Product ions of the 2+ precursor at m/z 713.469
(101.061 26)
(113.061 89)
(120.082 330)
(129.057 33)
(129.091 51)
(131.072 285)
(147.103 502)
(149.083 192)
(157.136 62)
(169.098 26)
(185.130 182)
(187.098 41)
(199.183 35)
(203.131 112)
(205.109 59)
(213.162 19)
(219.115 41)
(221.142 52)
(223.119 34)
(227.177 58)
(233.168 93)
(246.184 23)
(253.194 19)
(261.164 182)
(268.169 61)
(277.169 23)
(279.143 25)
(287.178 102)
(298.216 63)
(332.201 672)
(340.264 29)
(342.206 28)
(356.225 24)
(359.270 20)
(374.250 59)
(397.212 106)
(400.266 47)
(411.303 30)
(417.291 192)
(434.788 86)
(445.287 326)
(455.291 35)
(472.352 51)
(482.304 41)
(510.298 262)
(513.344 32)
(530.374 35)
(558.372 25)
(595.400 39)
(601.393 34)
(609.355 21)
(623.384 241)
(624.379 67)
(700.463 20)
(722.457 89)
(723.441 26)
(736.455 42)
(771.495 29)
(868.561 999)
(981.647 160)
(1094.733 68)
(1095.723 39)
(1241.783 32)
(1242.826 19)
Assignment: LAFLIPAVELIVK
Match confidence: 99%
Close rivals: -
Modified residues: none; Intensity explained: 67%; Cleavages seen: 10 of 12; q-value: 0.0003; From protein: ATP-dependent RNA helicase DDX18 (DDX18, Q9NVP1); Protein's organism: Homo sapiens; Peptide ends: one end was not made by the enzyme; Order not fixed by the main ion series: L1-A2, V12-K13
Fragment matches:
868.561,y8
332.201,b3
120.082,Imm-F
445.287,b4
510.298,int(PAVEL)
623.384,int(PAVELI)
417.291,a4
185.130,b2
261.164,int(FL)
981.647,y9
397.212,int(PAVE)
233.168,int(FL-CO)
434.788,y8^2
1094.733,y10
157.136,a2
268.169,int(PAV)
374.250,int(FLI)
227.177,int(LI)
472.352,y4
219.115,int(AF)
455.291,int(VELI)
199.183,int(LI-CO)
530.374,a5
601.393,y5
771.495,y7
342.206,int(VEL)
169.098,int(PA)
558.372,b5
246.184,y2
700.463,y6
359.270,y3
213.162,int(IV)

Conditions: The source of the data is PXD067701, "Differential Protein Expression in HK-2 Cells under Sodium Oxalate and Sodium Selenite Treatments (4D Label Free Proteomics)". Organism: Homo sapiens. The sample: strain: HK-2; material: cells. Enzyme used for proteolysis: trypsin. The mass spectrometer used was Q Exactive, with HCD as the fragmentation method.